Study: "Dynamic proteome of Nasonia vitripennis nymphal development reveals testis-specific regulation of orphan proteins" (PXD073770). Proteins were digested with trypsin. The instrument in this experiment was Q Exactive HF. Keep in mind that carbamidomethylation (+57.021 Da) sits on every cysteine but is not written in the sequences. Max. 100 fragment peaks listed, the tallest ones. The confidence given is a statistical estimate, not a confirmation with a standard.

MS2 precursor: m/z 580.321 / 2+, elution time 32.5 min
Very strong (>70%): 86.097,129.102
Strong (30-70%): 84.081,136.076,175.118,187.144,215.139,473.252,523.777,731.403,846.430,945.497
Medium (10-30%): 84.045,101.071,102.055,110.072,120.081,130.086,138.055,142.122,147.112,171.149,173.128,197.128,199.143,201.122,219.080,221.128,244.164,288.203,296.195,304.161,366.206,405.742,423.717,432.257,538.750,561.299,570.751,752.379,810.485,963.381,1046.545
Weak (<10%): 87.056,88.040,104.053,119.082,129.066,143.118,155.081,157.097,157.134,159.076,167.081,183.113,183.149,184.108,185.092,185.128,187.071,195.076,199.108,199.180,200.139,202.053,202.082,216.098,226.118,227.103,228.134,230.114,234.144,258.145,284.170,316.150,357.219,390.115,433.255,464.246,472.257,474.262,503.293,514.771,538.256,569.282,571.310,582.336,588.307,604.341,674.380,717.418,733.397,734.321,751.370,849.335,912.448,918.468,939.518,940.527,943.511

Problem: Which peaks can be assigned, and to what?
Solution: y1 +R at 175.118, y2 +E at 304.161, y3 +K at 432.257, y4 +E at 561.299, y5 +L at 674.380, y6 +G at 731.403, y6^2+ at 366.206, y7 +D at 846.430, y7^2+ at 423.717, y8 +V at 945.497, y8^2+ at 473.252, y9 +T at 1046.545, y9^2+ at 523.777, b2 +IT at 215.139, y8-H2O^2+ at 464.246, y9-H2O^2+ at 514.771, b2-H2O at 197.128, b3-H2O at 296.195, a2 at 187.144, parent-H2O^2+ at 571.310, internal TV-CO at 173.128, internal TV-H2O at 183.113, internal TV at 201.122, internal EK at 258.145, internal TVD at 316.150, immonium E-H2O at 84.045, immonium K-NH3 at 84.081, immonium L/I at 86.097, immonium D at 88.040, immonium E at 102.055

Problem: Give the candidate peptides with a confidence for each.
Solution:
1. ITVDGLEKER (confidence 0.99)